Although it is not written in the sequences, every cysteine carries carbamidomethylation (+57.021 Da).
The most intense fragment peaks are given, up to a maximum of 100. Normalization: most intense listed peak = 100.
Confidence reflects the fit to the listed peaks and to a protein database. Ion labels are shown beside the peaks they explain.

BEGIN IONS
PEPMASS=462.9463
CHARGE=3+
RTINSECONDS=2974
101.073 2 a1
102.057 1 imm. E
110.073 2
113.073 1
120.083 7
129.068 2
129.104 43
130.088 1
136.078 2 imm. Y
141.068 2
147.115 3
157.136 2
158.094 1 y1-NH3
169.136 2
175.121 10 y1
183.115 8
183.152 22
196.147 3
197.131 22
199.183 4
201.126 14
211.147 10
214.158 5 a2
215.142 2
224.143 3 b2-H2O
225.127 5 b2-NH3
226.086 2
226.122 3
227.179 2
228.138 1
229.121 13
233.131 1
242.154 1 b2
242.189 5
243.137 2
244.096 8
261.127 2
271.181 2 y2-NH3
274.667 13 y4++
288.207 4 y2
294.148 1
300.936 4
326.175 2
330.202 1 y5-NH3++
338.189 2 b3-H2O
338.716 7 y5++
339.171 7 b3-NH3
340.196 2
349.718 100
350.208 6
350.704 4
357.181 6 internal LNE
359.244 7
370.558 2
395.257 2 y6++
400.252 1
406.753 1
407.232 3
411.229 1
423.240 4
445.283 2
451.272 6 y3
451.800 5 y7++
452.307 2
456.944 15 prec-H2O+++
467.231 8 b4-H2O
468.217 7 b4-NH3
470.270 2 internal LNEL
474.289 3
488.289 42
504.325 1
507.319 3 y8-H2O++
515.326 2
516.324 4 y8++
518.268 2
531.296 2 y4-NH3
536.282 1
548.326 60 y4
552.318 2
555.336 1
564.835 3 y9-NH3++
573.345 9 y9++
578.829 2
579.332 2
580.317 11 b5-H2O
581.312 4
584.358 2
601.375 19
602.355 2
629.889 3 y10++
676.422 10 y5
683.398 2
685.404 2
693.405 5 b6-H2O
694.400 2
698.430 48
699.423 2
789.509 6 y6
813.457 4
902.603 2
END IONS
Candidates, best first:
* QLNELLKPYIR, 0.99
Modifications: none; Elemental formula: C64H107N17O17; Calculated mass: 1385.8031 Da; Mass error: +10.1 ppm; Share of listed intensity explained: 33%; Backbone bonds with an ion: 10 of 10; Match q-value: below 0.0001; Protein match: Dephospho-CoA kinase (coaE, A0AAW8R8W3); Protein positions: 83-93; Neutral mass: 1385.817 Da; Order not fixed by the main ion series: none
Probable second peptide in the scan: LDPIEALR/2 at m/z 463.78, with b2 at 229.121; b3 at 326.175; y3 at 359.244; y4 at 488.289; y5 at 601.375; y6 at 698.430; y7 at 813.457

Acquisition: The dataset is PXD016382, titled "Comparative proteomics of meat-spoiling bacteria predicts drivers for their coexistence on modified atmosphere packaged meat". Sample conditions: material: bacterial cells; medium: meat simulation medium; time: exponential growth phase. Proteolysis was carried out with trypsin. Spectra were acquired by HCD fragmentation; the instrument was Q Exactive HF-X.